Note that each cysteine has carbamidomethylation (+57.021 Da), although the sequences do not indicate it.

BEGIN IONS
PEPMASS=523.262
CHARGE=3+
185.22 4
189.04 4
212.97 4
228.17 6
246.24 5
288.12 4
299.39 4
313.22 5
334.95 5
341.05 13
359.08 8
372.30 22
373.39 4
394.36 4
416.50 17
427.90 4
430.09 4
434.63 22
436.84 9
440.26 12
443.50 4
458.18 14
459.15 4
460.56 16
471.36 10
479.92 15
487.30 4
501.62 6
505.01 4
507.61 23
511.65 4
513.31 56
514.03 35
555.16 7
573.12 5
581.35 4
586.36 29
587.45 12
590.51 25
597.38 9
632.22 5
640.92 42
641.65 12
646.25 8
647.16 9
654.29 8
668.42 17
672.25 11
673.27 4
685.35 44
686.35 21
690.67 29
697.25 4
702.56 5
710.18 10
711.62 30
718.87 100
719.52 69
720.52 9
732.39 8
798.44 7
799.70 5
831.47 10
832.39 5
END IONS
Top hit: MGVTHCTIAHALEK - secure
Elemental formula: C66H110N20O20S2
Source protein: Sucrose synthase 1 (SUS1, P31924)
Protein's organism: Oryza sativa
Fragment annotation: 597.38 = y5 | 668.42 = y6 | 640.92 = y11(2+) | 690.67 = y12(2+) | 718.87 = y13(2+) | 479.92 = y13(3+) | 189.04 = b2 | 288.12 = b3 | 647.16 = b12(2+) | 711.62 = b13(2+) | 460.56 = y4 or y12(3+) | 590.51 = b11(2+) or y10(2+)

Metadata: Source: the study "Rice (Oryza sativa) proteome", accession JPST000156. Organism(s): Oryza sativa. Tryptic digests of cultured rice cell proteins, optionally fractionated by SCX or IEF; nanoLC-MS/MS on an LTQ Orbitrap hybrid ion trap-orbitrap. Sample conditions: material: undifferentiated cultured cells; extract: tryptic digest. The enzyme used for digestion was trypsin. Acquired on LTQ Orbitrap. The fragment scans are low resolution (about ±0.5 m/z).